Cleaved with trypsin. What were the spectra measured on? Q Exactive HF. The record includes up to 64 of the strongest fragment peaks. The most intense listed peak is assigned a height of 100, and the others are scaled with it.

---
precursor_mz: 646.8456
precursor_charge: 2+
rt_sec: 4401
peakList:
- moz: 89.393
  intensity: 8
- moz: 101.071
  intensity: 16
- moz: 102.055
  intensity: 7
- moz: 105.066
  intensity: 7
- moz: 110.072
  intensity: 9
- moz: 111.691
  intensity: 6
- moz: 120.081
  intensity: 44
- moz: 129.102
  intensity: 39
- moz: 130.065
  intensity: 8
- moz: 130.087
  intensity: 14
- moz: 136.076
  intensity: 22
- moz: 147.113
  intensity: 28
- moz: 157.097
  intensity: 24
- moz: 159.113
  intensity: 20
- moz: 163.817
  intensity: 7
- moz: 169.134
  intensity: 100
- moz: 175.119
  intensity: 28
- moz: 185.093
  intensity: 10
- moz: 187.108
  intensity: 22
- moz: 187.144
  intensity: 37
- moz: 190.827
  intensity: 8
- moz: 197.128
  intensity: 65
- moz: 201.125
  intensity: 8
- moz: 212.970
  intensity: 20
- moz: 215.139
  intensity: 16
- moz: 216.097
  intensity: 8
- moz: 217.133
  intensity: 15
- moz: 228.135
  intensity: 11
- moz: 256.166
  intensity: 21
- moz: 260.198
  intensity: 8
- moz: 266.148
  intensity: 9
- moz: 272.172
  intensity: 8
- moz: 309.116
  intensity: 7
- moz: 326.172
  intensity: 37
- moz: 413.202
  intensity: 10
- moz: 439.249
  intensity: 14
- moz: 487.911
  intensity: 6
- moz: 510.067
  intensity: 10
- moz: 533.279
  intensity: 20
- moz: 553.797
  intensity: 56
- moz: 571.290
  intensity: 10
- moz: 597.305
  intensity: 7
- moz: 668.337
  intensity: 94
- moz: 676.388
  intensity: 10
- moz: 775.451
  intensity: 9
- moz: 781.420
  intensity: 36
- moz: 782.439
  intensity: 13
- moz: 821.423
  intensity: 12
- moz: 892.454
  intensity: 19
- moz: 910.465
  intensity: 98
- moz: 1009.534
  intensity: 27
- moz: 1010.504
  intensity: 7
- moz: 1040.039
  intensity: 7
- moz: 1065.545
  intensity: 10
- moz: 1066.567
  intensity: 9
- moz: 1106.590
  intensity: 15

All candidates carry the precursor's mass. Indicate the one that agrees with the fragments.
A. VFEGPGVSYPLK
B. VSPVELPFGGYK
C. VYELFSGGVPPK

Answer: B

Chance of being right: 0.99
Peaks accounted for:
- internal PV-CO, 169.134
- y8, 910.465
- y6, 668.337
- internal PV, 197.128
- y10++, 553.797
- F immonium, 120.081
- y1-H2O, 129.102
- internal PVE, 326.172
- y7, 781.420
- y1, 147.113
- y9, 1009.534
- internal SP-CO, 157.097
- Y immonium, 136.076
- b2, 187.108
- a3, 256.166
- a2, 159.113
- y8-H2O, 892.454
- y10, 1106.590
- y1-NH3, 130.087
- internal SP, 185.093
- internal SPVE, 413.202
- y5, 571.290
- b3-H2O, 266.148
- E immonium, 102.055
- y11++, 597.305